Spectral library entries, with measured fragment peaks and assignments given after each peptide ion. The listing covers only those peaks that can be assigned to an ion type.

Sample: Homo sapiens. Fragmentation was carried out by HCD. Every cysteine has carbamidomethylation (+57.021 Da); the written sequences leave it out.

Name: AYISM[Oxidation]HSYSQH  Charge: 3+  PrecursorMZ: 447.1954
[101.071, 2] immonium Q
[110.071, 41] immonium H
[136.076, 100] immonium Y
[156.077, 46] y1
[173.128, 2] int. IS-CO
[201.123, 3] int. IS
[207.113, 66] a2
[225.098, 2] int. HS
[235.075, 3] int. SM[Oxidation]
[235.107, 14] b2
[267.108, 3] y2-NH3
[370.659, 2] y6-H2O^2
[371.168, 4] y3
[372.134, 2] int. SM[Oxidation]H
[379.664, 11] y6^2
[421.182, 3] y7-CH4SO^2
[453.182, 4] y7^2
[464.698, 10] y8-CH4SO^2
[487.692, 3] y8-H2O^2
[496.697, 20] y8^2
[521.240, 11] y9-CH4SO^2
[534.230, 5] y4
[544.232, 3] y9-H2O^2
[553.239, 12] y9^2
[603.250, 3] y5-H2O
[621.263, 12] y5
[634.772, 2] y10^2
[758.321, 11] y6
[928.384, 3] y8-CH4SO
[992.387, 2] y8
Confidence: very strong

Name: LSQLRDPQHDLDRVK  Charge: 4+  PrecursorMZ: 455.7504
[101.071, 11] immonium Q
[110.072, 47] immonium H
[129.103, 32] y1-H2O
[130.086, 20] y1-NH3
[147.113, 40] y1
[173.130, 13] a2
[201.124, 14] b2
[216.098, 14] int. SQ
[226.119, 12] int. PQ
[246.181, 11] y2
[441.744, 34] y7^2
[513.279, 17] int. QLRD
[540.625, 14] y13^3
[540.961, 15] y13^3 M+1
[554.299, 75] y9^2
[569.637, 83] y14^3
[569.971, 100] y14^3 M+1
[630.394, 19] y5
[745.422, 35] y6
[746.413, 22] y12^2
[882.482, 21] y7
Confidence: very strong

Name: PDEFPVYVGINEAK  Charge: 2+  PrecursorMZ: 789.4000
[120.081, 5] immonium F
[129.102, 8] y1-H2O
[136.075, 2] immonium Y
[147.113, 5] y1
[169.133, 7] int. PV-CO
[185.092, 12] a2
[197.128, 5] int. PV
[213.087, 39] b2
[218.149, 6] y2
[244.092, 2] int. NE
[245.076, 5] int. DE
[277.118, 5] int. EF
[314.134, 6] a3
[342.129, 74] b3
[360.191, 7] int. PVY
[392.145, 11] int. DEF
[459.259, 5] int. PVYV
[471.185, 2] b4-H2O
[489.197, 35] b4
[516.281, 2] int. PVYVG
[545.302, 2] y10^2
[586.247, 3] b5
[618.833, 2] y11^2
[629.364, 2] int. PVYVGI
[631.340, 30] y6
[685.323, 2] b6
[730.410, 17] y7
[893.472, 27] y8
[992.544, 9] y9
[1072.564, 2] y10-NH3
[1089.591, 100] y10
[1236.663, 10] y11
[1365.709, 2] y12
Confidence: strong

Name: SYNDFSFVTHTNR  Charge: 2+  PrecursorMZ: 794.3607
[110.072, 21] immonium H
[120.081, 16] immonium F
[136.075, 25] immonium Y
[175.119, 21] y1
[223.108, 83] a2
[230.077, 12] int. ND
[251.102, 38] b2
[365.147, 7] b3
[390.207, 23] y3
[480.174, 32] b4
[527.266, 33] y4
[554.781, 7] y9^2
[628.315, 89] y5
[660.305, 6] y11-H2O^2
[669.317, 20] y11^2
[727.384, 43] y6
[785.365, 14] precursor-H2O^2
[785.856, 15] precursor-NH3^2
[874.449, 62] y7
[961.482, 100] y8
[1108.555, 40] y9
[1223.585, 27] y10
[1337.618, 31] y11
Confidence: very strong

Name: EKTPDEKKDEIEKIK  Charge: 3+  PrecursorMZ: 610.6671
[129.102, 93] y1-H2O
[130.086, 10] y1-NH3
[147.113, 20] y1
[240.134, 57] b2-H2O
[258.145, 19] b2
[260.197, 10] y2
[341.182, 19] b3-H2O
[359.193, 16] b3
[553.260, 8] b5-H2O
[565.841, 10] y9^2
[604.663, 100] precursor-H2O^3
[621.359, 8] y10-H2O^2
[687.875, 9] y11^2
[727.400, 9] y12-H2O^2
[736.405, 81] y12^2
[777.923, 16] y13-H2O^2
[786.927, 65] y13^2
[833.440, 9] b14-H2O^2
[874.492, 15] y7
[1002.584, 9] y8
Confidence: very strong